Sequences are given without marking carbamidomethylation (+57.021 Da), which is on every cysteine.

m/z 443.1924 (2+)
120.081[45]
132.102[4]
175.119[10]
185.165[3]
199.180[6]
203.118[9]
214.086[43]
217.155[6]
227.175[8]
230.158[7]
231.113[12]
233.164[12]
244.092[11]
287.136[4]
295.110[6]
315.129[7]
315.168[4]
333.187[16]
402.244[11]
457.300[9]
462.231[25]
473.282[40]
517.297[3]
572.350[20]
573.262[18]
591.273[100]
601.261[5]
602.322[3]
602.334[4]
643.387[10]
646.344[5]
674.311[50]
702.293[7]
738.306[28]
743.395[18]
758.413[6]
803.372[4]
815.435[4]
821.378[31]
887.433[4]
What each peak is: 175.119 = y1 | 333.187 = y3 | 462.231 = y4 | 591.273 = y5 | 738.306 = y6 | 295.110 = b2 | 573.262 = y5-H2O | 287.136 = y5-H2O^2 | 674.311 = y6-CH4SO | 231.113 = b2-CH4SO | 120.081 = immonium F
Best match: FM[Oxidation]EEGTR
Match confidence: firm
Mods: oxidation on M2
Formula: C36H56N10O14S
Cleavages seen: 5 of 6
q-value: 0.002
Specificity: one end was not made by the enzyme

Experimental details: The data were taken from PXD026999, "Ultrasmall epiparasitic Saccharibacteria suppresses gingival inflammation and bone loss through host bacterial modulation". Taxon: Schaalia odontolytica. The study asks how association with the ultrasmall epibiont Saccharibacteria (TM7) changes its host bacterium Schaalia odontolytica XH001 and its ability to induce periodontal inflammation. Cell wall proteomes of XH001 cultures with and without the TM7 epibiont (5 biological replicates each) were compared by nanoLC-MS/MS. Experimental condition: material: cell wall; medium: brain heart infusion (BHI) broth; time: 24 h growth; extract: mutanolysin-released cell wall proteins. enzyme=trypsin. The peptides were measured on Orbitrap Fusion.